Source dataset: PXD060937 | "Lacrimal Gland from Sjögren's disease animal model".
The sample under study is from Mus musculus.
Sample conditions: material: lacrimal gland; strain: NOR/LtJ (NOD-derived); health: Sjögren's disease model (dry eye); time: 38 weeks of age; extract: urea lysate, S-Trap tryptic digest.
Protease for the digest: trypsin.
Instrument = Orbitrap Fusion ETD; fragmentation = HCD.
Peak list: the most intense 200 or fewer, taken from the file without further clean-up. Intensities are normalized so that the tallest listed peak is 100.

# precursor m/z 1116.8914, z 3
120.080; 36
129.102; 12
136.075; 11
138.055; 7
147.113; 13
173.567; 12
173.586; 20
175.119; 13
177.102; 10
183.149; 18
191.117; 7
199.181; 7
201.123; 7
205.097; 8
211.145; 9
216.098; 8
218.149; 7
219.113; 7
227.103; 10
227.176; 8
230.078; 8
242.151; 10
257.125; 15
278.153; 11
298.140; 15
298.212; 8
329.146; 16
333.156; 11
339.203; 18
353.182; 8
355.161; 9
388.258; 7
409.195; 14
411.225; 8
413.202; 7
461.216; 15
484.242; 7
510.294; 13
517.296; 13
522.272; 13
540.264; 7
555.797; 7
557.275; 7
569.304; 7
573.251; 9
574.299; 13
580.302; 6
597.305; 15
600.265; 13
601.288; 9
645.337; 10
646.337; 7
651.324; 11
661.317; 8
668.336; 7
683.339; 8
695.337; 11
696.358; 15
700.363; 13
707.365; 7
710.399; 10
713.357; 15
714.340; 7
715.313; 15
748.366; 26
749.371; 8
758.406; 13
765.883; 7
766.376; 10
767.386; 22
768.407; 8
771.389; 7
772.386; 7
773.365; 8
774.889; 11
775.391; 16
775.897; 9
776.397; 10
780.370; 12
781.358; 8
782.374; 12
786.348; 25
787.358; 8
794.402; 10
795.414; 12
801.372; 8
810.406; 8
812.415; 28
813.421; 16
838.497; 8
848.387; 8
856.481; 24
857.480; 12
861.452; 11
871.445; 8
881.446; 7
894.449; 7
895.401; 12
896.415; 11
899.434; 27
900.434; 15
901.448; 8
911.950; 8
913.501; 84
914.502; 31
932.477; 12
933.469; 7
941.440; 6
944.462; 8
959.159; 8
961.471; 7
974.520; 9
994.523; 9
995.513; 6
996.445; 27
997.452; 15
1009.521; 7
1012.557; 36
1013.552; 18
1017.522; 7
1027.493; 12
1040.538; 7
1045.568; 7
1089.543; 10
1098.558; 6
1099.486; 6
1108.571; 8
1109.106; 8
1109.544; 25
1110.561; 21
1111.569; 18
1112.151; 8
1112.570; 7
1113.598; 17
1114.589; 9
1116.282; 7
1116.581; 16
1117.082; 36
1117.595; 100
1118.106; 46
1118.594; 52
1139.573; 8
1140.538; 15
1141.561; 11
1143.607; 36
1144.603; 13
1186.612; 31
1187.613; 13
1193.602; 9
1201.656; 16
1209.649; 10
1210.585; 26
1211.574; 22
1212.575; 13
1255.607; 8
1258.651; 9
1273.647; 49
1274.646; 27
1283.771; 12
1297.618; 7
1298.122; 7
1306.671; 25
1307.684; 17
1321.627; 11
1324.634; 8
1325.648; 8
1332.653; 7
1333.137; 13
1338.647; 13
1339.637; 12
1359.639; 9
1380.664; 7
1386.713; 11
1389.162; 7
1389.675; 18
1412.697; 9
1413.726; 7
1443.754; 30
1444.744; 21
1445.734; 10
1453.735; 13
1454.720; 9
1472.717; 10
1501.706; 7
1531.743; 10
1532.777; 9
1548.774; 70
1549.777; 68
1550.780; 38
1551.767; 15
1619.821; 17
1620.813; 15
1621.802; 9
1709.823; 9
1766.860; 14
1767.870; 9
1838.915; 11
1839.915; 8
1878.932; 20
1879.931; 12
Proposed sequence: SSQPEALVSLTNNAVAFAPLQTLTDEEIMMK
Estimated probability: 0.98
Elemental formula: C145H238N36O50S2; Calculated monoisotopic mass: 3347.6629 Da; Share of listed intensity explained: 30%; Backbone bonds with an ion: 19 of 30; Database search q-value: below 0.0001; Protein match: Short/branched chain specific acyl-CoA dehydrogenase, mitochondrial (Acadsb, Q9DBL1); Position in protein: 35-65
Interpreted peaks:
120.080: imm F
129.102: y(1)-18
147.113: y(1)
242.151: int. AVA
278.153: y(2)
298.140: int. PEA
339.203: int. PLQ
355.161: int. QPE
409.195: y(3)
411.225: int. PEAL
510.294: int. PEALV
522.272: y(4)
600.265: b(6)
651.324: y(5)
661.317: y(11)-17(2+)
695.337: b(7)-18
713.357: b(7)
765.883: y(13)-18(2+)
766.376: y(13)-17(2+)
774.889: y(13)(2+)
775.391: y(13)(2+) 13C
775.897: y(13)(2+) 13C2
776.397: y(13)(2+) 13C3
780.370: y(6)
794.402: b(8)-18
810.406: y(14)(2+)
812.415: b(8)
813.421: b(8) 13C
881.446: b(9)-18
895.401: y(7)
899.434: b(9)
900.434: b(9) 13C
994.523: b(10)-18
995.513: b(10)-17
996.445: y(8)
997.452: y(8) 13C
1109.544: y(20)-18(2+)
1113.598: b(11)
1210.585: y(10)
1321.627: y(11)-17
1324.634: b(13)-17
1325.648: b(13)-17 13C
1338.647: y(11)
1412.697: b(14)
1531.743: y(13)-17
1548.774: y(13)
1549.777: y(13) 13C
1550.780: y(13) 13C2
1619.821: y(14)
1620.813: y(14) 13C
1621.802: y(14) 13C2
1766.860: y(15)
1767.870: y(15) 13C